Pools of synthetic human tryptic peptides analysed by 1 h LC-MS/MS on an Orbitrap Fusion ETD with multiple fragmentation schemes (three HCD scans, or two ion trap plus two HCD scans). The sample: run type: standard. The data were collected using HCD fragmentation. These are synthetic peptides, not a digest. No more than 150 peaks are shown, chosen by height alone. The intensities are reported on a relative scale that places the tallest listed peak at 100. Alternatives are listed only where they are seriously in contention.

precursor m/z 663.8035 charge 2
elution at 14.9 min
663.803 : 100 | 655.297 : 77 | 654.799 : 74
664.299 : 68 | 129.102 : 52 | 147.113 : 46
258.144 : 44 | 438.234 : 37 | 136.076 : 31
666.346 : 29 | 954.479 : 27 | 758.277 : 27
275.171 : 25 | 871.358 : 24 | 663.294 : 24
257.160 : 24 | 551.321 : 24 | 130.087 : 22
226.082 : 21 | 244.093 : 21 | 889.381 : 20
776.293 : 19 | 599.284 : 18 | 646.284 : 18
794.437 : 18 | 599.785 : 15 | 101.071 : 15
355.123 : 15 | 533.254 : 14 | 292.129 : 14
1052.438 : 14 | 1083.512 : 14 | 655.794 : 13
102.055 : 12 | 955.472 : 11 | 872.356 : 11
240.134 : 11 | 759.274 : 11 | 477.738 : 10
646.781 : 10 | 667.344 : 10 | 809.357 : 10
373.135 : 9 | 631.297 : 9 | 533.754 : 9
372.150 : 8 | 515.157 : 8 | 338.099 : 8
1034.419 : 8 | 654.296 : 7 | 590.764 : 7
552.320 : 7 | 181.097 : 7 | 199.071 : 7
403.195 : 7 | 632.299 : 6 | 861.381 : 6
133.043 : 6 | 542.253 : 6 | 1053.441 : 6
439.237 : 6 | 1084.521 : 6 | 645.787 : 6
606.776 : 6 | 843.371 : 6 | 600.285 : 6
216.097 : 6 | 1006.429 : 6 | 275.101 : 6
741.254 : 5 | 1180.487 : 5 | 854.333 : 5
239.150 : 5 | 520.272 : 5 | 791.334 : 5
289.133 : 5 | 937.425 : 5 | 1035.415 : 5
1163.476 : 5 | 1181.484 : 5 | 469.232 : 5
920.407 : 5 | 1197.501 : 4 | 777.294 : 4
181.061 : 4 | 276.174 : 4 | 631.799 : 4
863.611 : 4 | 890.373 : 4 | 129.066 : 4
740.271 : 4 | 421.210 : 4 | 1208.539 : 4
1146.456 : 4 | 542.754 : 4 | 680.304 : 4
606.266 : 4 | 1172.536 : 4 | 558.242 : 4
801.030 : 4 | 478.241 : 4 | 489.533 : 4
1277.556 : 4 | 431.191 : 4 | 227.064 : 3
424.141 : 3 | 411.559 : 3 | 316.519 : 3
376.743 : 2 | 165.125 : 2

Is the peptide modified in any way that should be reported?
Affirmative: carbamidomethylation on C4.

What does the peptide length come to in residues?
The peptide is 10 residues long.

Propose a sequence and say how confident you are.
ENEC(+57.02)KDIYQK (confidence 0.99)

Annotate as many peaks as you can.
101.07 = immonium Q | 102.06 = a1 | 129.10 = y1-H2O | 130.09 = y1-NH3 | 133.04 = immonium C(cam) | 136.08 = immonium Y | 147.11 = y1 | 216.10 = a2 | 226.08 = b2-H2O | 227.06 = b2-NH3 | 244.09 = b2 | 257.16 = y2-H2O | 258.14 = y2-NH3 | 275.17 = y2 | 276.17 = y2 isotope | 289.13 = int(C(+57.02)K) | 292.13 = int(YQ) | 355.12 = b3-H2O | 373.14 = b3 | 421.21 = y3-NH3 | 438.23 = y3 | 439.24 = y3 isotope | 469.23 = y7-NH3++ | 477.74 = y7++ | 478.24 = y7++ isotope | 515.16 = b4-H2O | 533.25 = y8-H2O++ | 533.75 = y8-H2O++ isotope | 542.25 = y8++ | 542.75 = y8++ isotope | 551.32 = y4 | 552.32 = y4 isotope | 590.76 = y9-NH3++ | 599.28 = y9++ | 599.79 = y9++ isotope | 600.29 = y9++ 2nd isotope | 654.80 = precursor-H2O++ | 655.30 = precursor-NH3++ | 655.79 = precursor-NH3++ isotope | 663.80 = precursor++ | 664.30 = precursor++ isotope | 666.35 = y5 | 667.34 = y5 isotope | 758.28 = b6-H2O | 759.27 = b6-H2O isotope | 776.29 = b6 | 777.29 = b6 isotope | 794.44 = y6 | 861.38 = a7 | 871.36 = b7-H2O | 872.36 = b7-H2O isotope | 889.38 = b7 | 954.48 = y7 | 1034.42 = b8-H2O | 1035.42 = b8-H2O isotope | 1052.44 = b8 | 1053.44 = b8 isotope | 1083.51 = y8 | 1084.52 = y8 isotope | 1163.48 = b9-NH3 | 1180.49 = b9 | 1181.48 = b9 isotope